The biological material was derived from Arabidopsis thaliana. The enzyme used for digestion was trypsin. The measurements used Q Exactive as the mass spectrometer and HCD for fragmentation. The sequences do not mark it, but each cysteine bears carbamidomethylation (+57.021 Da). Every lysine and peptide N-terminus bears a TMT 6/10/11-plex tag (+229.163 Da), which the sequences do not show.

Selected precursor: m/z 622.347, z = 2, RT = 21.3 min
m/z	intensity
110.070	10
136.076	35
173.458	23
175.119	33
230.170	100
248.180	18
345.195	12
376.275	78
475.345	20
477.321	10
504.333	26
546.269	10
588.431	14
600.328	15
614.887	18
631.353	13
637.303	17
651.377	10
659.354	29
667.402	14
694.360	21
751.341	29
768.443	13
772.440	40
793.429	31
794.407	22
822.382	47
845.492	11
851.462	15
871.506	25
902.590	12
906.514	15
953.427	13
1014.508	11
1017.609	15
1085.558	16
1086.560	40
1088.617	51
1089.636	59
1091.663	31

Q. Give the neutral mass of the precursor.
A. 1242.679 Da, obtained as 2 × (m/z − 1.00728).

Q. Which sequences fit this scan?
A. YAETVIYR (high)

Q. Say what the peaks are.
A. tag ion = 230.170 | Imm-Y = 136.076 | y1 = 175.119 | b5 = 793.429 | b4 = 694.360 | y7 = 851.462 | b6 = 906.514 | y5 = 651.377